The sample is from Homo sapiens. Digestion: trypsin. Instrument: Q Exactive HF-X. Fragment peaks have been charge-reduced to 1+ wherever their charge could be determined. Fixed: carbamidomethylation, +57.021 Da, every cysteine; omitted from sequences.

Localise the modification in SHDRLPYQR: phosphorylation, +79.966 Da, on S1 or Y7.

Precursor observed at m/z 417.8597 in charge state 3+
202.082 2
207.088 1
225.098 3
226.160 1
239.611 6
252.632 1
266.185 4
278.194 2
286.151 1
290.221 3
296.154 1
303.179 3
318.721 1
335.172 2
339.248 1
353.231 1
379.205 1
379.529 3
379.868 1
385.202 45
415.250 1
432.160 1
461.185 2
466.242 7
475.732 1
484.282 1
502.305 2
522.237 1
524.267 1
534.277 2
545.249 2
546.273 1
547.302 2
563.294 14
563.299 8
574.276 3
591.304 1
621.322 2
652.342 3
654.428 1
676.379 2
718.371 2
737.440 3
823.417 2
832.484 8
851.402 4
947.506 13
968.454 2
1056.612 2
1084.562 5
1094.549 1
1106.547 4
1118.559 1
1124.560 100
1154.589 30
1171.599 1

The site that agrees with y4 at 563.294, y6 at 832.484 and y7 at 947.506 is S1 and not Y7. The position is S1, as in S[+79.9663]HDRLPYQR.

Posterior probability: 99%
Marked peaks: 385.202 parent-H3PO4 3+; 563.294 y4; 947.506 y7; 832.484 y6; 466.242 y3; 239.611 b4-H3PO4 2+; 1084.562 y8; 303.179 y2; 534.277 y8-NH3 2+; 676.379 y5; 546.273 y4-NH3; 591.304 b5-H3PO4; 296.154 b5-H3PO4 2+; 207.088 b2-H3PO4; 286.151 y2-NH3